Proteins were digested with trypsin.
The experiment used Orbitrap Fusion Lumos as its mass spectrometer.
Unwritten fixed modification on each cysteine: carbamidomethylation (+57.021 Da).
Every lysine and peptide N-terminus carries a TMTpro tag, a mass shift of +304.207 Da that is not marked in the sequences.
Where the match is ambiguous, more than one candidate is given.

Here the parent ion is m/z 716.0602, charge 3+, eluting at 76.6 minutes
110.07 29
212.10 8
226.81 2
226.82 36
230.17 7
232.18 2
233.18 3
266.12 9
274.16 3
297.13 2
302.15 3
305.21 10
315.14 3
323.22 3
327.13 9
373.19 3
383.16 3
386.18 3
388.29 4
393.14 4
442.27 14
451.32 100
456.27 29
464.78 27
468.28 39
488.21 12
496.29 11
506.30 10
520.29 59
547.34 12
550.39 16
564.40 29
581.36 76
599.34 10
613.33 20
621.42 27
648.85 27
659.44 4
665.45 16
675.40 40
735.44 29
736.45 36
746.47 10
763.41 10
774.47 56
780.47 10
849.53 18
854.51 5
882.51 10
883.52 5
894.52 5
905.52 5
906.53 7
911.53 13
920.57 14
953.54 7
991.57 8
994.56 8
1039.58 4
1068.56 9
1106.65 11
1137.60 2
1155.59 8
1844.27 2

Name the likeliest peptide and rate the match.
YIPGFADSPNDTIK
Confidence in the match: secure

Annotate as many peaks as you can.
451.32 = y1 | 581.36 = b2 | 468.28 = b1 | 564.40 = y2 | 735.44 = b4 | 665.45 = y3 | 488.21 = internal PGFAD | 496.29 = y6++ | 780.47 = y4 | 882.51 = b5 | 305.21 = tag ion | 1068.56 = b7 | 327.13 = internal PND | 1155.59 = b8 | 991.57 = y6 | 953.54 = b6 | 894.52 = y5 | 854.51 = a5 | 373.19 = internal PGFA | 302.15 = internal PGF | 1137.60 = b8-H2O
Probably mixed in: LEQVHQWAIDAVK [z=3] - 547.34 = b2 | 550.39 = y2 | 621.42 = y3 | 675.40 = b3 | 736.45 = y4 | 774.47 = b4 | 849.53 = y5 | 911.53 = b5 | 920.57 = y6 | 1039.58 = b6 | 1106.65 = y7